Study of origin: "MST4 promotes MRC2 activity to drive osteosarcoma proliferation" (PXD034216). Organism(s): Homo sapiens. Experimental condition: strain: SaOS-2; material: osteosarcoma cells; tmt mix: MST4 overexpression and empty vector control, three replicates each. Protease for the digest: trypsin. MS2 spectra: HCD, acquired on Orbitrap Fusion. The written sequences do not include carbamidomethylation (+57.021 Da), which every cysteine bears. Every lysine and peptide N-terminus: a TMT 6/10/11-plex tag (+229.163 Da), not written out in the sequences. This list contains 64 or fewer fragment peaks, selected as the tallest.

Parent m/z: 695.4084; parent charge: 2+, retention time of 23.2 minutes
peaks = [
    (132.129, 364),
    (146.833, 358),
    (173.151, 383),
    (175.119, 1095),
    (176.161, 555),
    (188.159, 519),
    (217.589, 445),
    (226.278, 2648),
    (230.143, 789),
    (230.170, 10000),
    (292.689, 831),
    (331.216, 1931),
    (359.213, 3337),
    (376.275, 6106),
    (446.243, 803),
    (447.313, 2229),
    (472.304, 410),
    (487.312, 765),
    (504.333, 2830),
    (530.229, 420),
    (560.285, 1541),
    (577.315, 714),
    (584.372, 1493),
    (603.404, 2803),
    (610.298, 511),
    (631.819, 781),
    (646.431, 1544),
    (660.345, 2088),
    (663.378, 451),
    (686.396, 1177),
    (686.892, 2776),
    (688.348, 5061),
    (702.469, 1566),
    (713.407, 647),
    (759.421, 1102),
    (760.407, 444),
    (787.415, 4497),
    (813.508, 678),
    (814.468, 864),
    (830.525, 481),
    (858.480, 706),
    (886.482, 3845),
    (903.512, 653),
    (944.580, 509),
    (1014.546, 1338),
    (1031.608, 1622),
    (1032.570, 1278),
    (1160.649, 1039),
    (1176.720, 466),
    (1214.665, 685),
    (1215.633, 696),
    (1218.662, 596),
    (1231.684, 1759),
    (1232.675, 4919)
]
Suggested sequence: ESNQVVQK
Estimated confidence: 99%
PTMs: only the fixed ones
Formula: C54[13C]8H106N14[15N]2O19
Species: Homo sapiens
Neutral mass: 1388.802 Da
Peak annotations:
230.170: cleaved tag
376.275: y(1)
688.348: b(4)
787.415: b(5)
886.482: b(6)
359.213: b(1)
504.333: y(2)
603.404: y(3)
686.892: prec-NH3(2+)
331.216: a(1)
1031.608: y(7)
702.469: y(4)
560.285: b(3)
1014.546: b(7)
686.396: prec-H2O(2+)
759.421: a(5)
446.243: b(2)
487.312: y(2)-NH3
813.508: y(5)-NH3
944.580: y(6)
830.525: y(5)